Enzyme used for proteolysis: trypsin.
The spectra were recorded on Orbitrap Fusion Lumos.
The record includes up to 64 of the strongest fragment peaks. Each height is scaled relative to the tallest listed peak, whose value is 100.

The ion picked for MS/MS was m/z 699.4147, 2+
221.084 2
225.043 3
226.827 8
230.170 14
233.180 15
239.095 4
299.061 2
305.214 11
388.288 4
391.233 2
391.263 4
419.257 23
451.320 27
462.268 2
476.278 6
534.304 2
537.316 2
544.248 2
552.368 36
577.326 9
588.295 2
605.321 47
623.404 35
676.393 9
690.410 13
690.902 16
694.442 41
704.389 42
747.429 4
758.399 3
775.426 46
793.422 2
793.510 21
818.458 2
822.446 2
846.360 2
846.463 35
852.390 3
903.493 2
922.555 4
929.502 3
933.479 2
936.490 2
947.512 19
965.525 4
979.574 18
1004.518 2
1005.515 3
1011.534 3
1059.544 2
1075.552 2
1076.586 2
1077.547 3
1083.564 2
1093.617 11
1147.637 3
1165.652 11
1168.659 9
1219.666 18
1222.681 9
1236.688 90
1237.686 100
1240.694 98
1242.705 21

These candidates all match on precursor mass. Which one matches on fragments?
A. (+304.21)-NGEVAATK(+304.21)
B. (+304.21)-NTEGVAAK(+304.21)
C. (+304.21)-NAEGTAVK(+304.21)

Choice A ((+304.21)-NGEVAATK(+304.21)).

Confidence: 99%
Identified fragments: [(305.214, "intact tag"), (391.263, "a1"), (419.257, "b1"), (451.320, "y1"), (476.278, "b2"), (552.368, "y2"), (577.326, "a3"), (588.295, "b3-NH3"), (605.321, "b3"), (623.404, "y3"), (676.393, "a4"), (690.410, "p-H2O++"), (690.902, "p-NH3++"), (694.442, "y4"), (704.389, "b4"), (747.429, "a5"), (758.399, "b5-NH3"), (775.426, "b5"), (793.510, "y5"), (846.463, "b6"), (922.555, "y6"), (929.502, "b7-H2O"), (947.512, "b7"), (979.574, "y7")]